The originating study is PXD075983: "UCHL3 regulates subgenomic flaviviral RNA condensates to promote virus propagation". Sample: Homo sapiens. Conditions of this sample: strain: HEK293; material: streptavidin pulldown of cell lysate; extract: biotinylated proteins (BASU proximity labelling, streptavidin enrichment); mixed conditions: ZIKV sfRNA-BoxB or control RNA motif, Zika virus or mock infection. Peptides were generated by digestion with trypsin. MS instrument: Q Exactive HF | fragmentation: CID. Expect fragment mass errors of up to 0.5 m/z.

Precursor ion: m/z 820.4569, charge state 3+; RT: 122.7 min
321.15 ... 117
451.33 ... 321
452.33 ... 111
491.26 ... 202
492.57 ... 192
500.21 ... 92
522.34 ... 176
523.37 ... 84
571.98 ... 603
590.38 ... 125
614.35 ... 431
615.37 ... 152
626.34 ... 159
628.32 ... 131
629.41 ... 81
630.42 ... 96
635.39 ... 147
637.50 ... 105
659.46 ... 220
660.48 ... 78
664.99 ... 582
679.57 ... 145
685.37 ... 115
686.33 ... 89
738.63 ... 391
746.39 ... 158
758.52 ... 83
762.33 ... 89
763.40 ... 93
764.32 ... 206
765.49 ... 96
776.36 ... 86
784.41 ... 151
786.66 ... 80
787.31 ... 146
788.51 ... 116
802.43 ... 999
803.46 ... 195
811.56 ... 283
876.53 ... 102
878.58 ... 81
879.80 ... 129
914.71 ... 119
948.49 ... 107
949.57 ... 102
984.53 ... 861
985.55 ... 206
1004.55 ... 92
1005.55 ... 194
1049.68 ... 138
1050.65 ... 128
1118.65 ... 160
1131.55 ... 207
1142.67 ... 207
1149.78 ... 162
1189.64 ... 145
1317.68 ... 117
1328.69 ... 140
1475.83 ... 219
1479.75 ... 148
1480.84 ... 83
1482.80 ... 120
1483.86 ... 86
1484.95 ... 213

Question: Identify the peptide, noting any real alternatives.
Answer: (tmtpro)-IIQQAGQVWFPDSAYK(tmtpro) - 99%

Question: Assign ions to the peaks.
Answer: y1 451.33 | y1 isotope 452.33 | b8++ 571.98 | y2 614.35 | y2 isotope 615.37 | b3 or y8++ 659.46 | b9++ 664.99 | y3 685.37 | b10++ 738.63 | b11++ 786.66 | b14-H2O++ 914.71 | y6 984.53 | y6 isotope 985.55 | y7 1131.55 | b8 1142.67 | y8 1317.68 | b9 1328.69 | b10 1475.83

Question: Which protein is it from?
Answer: Acetyl-CoA carboxylase 2 (ACACB, O00763), residues 2121 to 2136.

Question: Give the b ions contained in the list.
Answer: b8, b9, b10 and b11.

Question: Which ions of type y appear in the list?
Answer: y1, y2, y3, y6, y7 and y8.